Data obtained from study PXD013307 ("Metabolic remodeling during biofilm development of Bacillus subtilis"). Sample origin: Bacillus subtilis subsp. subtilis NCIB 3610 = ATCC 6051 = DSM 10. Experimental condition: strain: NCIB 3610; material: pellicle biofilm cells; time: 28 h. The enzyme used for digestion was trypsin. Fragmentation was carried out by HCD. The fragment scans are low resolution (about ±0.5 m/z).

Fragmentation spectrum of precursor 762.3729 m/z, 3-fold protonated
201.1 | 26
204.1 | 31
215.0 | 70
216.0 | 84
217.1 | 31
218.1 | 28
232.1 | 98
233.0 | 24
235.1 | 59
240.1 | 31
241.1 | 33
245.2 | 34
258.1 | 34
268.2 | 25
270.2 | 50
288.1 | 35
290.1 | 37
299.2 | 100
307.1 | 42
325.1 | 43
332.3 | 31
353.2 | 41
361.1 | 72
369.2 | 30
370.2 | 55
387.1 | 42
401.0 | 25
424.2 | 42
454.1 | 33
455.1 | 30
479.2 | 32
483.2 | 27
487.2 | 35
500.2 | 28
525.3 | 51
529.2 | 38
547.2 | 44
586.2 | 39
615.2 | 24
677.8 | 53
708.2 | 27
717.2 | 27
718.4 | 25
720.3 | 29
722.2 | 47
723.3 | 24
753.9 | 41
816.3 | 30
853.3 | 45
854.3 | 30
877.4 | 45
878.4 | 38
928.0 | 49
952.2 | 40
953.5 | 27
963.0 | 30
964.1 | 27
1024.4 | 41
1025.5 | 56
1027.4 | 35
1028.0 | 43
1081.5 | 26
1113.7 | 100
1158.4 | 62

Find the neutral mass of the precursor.
Multiplying (m/z − 1.00728) by 3 gives a neutral mass of 2284.097 Da.

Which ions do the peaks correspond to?
232.1 = b2, 361.1 = b3, 722.2 = y6, 853.3 = y7, 424.2 = b8++, 952.2 = y8, 1027.4 = y18++, 479.2 = y4, 204.1 = a2, 332.3 = y3, 854.3 = y7 M+1, 963.0 = y17++, 720.3 = y12++, 708.2 = b13-H2O++ or b13-NH3++, 717.2 = b13++, 1081.5 = y9, 201.1 = y2-NH3, 615.2 = b6-NH3, 723.3 = y6 M+1

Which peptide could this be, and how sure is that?
AC[+57.0215]EASLSKPFLEVMNEFNAK - 0.99

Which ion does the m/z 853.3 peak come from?
At m/z 853.3 the ion is y7, which denotes the last 7 residues (MNEFNAK), charge 1+.